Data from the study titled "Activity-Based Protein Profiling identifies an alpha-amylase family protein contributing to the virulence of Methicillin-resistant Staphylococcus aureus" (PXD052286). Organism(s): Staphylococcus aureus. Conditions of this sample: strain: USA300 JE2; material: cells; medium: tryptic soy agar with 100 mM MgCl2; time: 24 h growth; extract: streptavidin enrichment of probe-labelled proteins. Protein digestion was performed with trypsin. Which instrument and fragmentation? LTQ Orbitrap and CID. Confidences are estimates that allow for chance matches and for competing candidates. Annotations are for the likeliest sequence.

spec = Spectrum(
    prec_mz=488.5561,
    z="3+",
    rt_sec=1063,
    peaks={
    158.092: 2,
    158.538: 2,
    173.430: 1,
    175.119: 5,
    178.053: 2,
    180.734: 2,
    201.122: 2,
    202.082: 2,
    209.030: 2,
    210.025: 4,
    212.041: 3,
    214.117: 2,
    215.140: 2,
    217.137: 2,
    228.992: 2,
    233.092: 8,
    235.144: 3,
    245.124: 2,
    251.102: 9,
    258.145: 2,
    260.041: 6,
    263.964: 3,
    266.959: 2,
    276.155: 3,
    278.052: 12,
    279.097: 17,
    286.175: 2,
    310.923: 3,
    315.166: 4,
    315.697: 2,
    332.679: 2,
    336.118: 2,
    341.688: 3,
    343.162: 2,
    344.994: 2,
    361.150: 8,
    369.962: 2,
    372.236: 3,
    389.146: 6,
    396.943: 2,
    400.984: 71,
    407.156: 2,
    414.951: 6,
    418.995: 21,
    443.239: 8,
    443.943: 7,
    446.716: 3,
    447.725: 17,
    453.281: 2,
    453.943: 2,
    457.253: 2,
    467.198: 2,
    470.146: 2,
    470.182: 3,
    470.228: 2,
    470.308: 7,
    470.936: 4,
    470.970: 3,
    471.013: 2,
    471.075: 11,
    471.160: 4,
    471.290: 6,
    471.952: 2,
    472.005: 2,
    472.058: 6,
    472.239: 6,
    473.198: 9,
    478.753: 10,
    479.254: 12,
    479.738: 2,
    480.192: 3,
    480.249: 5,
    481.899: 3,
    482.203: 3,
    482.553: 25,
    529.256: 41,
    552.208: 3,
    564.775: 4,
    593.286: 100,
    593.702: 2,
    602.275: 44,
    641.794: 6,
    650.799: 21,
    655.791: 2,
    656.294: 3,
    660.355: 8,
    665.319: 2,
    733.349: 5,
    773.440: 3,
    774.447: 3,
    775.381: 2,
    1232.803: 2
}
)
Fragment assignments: 158.092 y1-NH3, 175.119 y1, 251.102 a2, 279.097 b2, 332.679 y5-H2O^2+, 336.118 b3, 341.688 y5^2+, 389.146 b4-H2O, 407.156 b4, 447.725 y7^2+, 482.553 p-H2O^3+, 529.256 y8^2+, 552.208 b5-H2O, 564.775 y9^2+, 593.286 y10^2+, 641.794 y11-H2O^2+, 650.799 y11^2+
Match: YDGAYPDEIQHR
Certainty: 0.99
Formula: C64H90N18O22
Calculated monoisotopic mass: 1462.6477 Da
Matched intensity: 40%
Bonds covered: 7 of 11